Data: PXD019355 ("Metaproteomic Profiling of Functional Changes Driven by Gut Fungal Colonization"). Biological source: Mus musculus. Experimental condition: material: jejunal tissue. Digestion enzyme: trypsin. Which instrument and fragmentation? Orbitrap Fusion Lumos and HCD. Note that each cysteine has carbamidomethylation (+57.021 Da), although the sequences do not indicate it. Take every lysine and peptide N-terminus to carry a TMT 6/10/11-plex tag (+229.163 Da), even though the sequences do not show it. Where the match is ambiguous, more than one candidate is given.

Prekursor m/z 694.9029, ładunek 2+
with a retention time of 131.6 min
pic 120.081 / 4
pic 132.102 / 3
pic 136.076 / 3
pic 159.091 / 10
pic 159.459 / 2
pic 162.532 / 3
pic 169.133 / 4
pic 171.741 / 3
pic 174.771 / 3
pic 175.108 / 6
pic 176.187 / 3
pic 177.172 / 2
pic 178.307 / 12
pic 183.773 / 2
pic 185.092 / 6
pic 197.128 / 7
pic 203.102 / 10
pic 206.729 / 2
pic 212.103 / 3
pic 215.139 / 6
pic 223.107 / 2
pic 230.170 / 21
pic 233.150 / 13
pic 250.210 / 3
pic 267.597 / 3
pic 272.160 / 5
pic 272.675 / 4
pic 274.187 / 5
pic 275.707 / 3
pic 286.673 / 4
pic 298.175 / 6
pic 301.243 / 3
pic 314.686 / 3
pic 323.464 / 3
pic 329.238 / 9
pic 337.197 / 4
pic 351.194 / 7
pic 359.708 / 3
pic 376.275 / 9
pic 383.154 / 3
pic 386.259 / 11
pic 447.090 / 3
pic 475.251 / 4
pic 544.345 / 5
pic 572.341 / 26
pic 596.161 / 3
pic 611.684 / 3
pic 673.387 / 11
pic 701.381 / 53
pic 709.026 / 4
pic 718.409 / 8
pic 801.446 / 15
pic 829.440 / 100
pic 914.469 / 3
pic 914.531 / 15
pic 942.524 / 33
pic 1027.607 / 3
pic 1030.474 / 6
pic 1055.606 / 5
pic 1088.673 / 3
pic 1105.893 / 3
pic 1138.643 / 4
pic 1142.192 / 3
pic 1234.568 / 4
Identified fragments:
mz,ion
132.102,y(1)
159.091,Imm-W
175.108,TT-CO internal
185.092,TT-H2O internal
203.102,TT internal
215.139,y(2)-H2O
230.170,whole tag
233.150,y(2)
301.243,a(1)
329.238,b(1)
386.259,b(2)
544.345,a(3)
572.341,b(3)
673.387,a(4)
701.381,b(4)
801.446,a(5)
829.440,b(5)
914.531,a(6)
942.524,b(6)
1027.607,a(7)
1055.606,b(7)
1138.643,b(8)-H2O
Peptide call: VGWEQLLTTI
Confidence in the match: confident, 99%
Modifications: only the fixed ones | Precursor mass error: -0.1 ppm | Bonds covered: 9 of 9 | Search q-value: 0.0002 | Precursor neutral mass: 1387.791 Da | Termini: one end was not made by the enzyme | Order taken from the database: none